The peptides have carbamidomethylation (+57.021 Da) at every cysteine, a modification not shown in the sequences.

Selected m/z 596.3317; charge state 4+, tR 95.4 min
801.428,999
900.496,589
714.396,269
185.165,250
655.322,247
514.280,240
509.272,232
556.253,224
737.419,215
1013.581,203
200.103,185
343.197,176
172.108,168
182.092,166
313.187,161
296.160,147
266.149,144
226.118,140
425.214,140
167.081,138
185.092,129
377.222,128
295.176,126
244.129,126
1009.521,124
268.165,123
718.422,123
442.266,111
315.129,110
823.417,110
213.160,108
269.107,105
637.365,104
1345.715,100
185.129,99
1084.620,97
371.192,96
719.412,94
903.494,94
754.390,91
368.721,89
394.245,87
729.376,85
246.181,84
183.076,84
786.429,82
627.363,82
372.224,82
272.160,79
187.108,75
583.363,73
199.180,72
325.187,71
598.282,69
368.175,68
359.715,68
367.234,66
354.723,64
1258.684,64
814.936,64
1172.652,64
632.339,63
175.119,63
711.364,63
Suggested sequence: QAIVDKVPSVSSSALVSSLHMVK - 0.99
Modifications: none | Chemical formula: C104H180N28O33S | Theoretical neutral mass: 2381.2988 Da | Mass error: -0.5 ppm | Share of listed intensity explained: 71% | Cleavages seen: 14 of 22 | Protein's organism: Dicentrarchus labrax | Measured neutral mass: 2381.298 Da | Stretches of unproven order: Q1-A2, V4-V7, P8-V10, V22-K23
Peak identities: 801.428 [y7], 900.496 [y8], 714.396 [y6], 185.165 [internal IV-CO], 514.280 [y4], 509.272 [b5-H2O], 737.419 [b7-NH3], 1013.581 [y9], 200.103 [b2], 343.197 [internal VDK], 172.108 [a2], 182.092 [b2-H2O], 313.187 [b3], 296.160 [b3-NH3], 425.214 [internal SSLH], 167.081 [internal PS-H2O], 185.092 [internal PS], 377.222 [y3], 295.176 [b3-H2O], 244.129 [internal DK], 442.266 [internal VDKV], 213.160 [internal IV], 269.107 [internal HM], 637.365 [b6-H2O], 1345.715 [y13], 185.129 [internal AI], 1084.620 [y10], 371.192 [internal PSVS], 368.721 [b7-H2O^2], 394.245 [b4-H2O], 246.181 [y2], 183.076 [b2-NH3], 627.363 [y5], 272.160 [internal SAL], 187.108 [internal SV], 368.175 [internal HMV], 1258.684 [y12], 814.936 [y16^2]

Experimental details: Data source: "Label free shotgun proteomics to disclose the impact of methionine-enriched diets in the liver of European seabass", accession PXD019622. Taxon: Dicentrarchus labrax. Conditions of this sample: material: liver; time: 85 days of feeding. The digesting enzyme was trypsin. Instrument | Q Exactive.